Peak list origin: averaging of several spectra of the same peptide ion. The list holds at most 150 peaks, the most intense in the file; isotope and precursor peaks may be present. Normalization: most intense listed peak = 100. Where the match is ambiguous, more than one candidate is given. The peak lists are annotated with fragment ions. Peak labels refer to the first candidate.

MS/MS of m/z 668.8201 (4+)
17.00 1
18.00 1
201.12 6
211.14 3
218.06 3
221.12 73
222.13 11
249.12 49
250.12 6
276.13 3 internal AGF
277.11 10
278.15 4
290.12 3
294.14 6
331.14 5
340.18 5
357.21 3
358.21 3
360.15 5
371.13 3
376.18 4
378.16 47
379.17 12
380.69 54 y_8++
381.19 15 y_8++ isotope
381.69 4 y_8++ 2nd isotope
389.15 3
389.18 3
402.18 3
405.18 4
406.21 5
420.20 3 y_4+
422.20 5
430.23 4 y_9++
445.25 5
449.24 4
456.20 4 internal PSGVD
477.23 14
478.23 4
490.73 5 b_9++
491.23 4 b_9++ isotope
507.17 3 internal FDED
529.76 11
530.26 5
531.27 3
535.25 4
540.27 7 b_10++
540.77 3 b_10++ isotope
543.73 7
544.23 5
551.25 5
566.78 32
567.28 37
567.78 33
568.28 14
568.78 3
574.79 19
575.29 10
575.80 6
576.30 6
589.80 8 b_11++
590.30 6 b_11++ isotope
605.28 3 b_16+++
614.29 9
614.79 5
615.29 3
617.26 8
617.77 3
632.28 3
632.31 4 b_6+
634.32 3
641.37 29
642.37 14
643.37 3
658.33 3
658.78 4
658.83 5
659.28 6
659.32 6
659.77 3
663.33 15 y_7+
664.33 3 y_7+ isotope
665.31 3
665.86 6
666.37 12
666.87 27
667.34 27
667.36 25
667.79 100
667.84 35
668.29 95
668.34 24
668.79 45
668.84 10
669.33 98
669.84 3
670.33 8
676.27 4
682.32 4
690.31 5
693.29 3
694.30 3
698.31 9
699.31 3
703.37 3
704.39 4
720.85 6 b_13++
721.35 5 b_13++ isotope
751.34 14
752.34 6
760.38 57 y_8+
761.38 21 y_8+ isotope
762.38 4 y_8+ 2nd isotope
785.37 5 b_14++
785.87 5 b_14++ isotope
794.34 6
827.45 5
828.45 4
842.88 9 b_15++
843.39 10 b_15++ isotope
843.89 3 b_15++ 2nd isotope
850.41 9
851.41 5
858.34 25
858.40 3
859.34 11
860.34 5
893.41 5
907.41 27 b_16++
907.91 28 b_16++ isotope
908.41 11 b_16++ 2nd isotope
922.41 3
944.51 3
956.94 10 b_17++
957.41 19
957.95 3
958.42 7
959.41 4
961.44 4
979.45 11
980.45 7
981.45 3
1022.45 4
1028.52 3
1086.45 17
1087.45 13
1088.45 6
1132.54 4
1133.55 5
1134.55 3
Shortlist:
1. KNNAGFPHNVVFDEDEVPSGVDASK 0.90
Modified residues: none | Molecular formula: C116H174N32O41 | Theoretical neutral mass: 2671.2514 Da

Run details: Material from Zea mays was analysed. Precursor fragmentation: CID.